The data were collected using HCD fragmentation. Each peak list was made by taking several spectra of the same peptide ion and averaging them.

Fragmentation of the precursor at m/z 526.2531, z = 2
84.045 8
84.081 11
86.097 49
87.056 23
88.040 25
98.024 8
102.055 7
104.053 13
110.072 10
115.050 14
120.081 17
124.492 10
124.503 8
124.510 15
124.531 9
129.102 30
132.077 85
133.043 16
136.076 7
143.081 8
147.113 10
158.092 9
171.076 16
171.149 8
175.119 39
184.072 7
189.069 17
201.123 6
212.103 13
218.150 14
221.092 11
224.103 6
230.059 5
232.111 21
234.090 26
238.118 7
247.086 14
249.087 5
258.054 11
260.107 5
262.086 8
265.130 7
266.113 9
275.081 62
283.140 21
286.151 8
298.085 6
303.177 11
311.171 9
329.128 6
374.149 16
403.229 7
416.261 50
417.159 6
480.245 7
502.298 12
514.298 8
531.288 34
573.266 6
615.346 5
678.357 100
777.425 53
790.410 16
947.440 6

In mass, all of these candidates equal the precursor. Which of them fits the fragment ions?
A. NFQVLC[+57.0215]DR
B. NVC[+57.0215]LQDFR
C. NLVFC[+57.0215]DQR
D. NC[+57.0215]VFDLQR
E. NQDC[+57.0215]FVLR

D: NC[+57.0215]VFDLQR. Count of matched b and y ions: 2 for A, 4 for B, 2 for C, 8 for D and 1 for E.

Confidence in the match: almost certain
Annotation: {"678.357": "y5", "275.081": "b2", "777.425": "y6", "416.261": "y3", "86.097": "imm. L/I", "175.119": "y1", "531.288": "y4", "88.040": "imm. D", "87.056": "a1", "232.111": "internal C[+57.0215]V-CO", "120.081": "imm. F", "133.043": "imm. C(cam)", "374.149": "b3", "247.086": "a2", "258.054": "b2-NH3", "303.177": "y2", "158.092": "y1-NH3", "286.151": "y2-NH3", "84.045": "imm. Q-NH3", "260.107": "internal C[+57.0215]V"}